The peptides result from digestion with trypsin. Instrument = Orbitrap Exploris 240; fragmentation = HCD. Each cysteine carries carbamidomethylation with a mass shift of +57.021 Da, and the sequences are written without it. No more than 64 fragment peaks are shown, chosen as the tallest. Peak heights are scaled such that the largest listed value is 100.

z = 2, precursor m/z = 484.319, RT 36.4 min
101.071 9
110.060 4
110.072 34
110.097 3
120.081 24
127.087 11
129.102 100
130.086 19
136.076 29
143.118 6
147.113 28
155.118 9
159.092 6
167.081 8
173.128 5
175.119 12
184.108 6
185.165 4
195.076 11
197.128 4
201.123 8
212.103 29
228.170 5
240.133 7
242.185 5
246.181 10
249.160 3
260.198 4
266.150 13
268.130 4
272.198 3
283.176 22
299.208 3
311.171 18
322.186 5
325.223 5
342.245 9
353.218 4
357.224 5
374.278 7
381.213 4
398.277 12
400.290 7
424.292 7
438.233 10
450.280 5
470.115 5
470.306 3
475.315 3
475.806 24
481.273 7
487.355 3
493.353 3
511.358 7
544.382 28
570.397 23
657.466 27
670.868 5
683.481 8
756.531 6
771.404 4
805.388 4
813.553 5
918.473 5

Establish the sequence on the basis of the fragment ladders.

Precursor: m/z 484.319; charge: 2+; neutral mass: 966.623 Da.

With water plus a proton (19.018) as the starting point, the y ladder from the C-terminus reads:
y1 147.113: +128.095 = K
y2 246.181: +99.068 = V
y3 374.278: +128.097 = K
y4 487.355: +113.077 = L/I
y5 544.382: +57.027 = G
y6 657.466: +113.084 = L/I
y7 756.531: +99.065 = V
y8 813.553: +57.022 = G
Final y -> MH+: 154.08 = possibly G + P (order not shown)

b ladder as read from the N-terminus, with a proton (1.007) as the base:
b2 212.103: +211.096 = possibly N + P (order not shown)
b3 311.171: +99.068 = V
b5 481.273: +170.102 = possibly A + V, or G + L/I (order not shown)

Result: [154.08]GVLGLKVK, incomplete where a mass is shown. Any L could be I.

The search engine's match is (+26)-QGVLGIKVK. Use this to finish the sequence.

Gap 154.08 -> (+26)-Q (154.074)
Peptide mass: 966.623 Da (calculated).

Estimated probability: 90%
Assignments: 101.071 imm. Q, 127.087 a1, 129.102 y1-H2O, 130.086 y1-NH3, 147.113 y1, 184.108 a2, 195.076 b2-NH3, 212.103 b2, 228.170 y2-H2O, 246.181 y2, 283.176 a3, 299.208 int. GIK, 311.171 b3, 353.218 b7-NH3 2+, 374.278 y3, 398.277 int. GIKV, 475.315 precursor-H2O 2+, 475.806 precursor-NH3 2+, 481.273 b5, 487.355 y4, 544.382 y5, 657.466 y6, 756.531 y7, 813.553 y8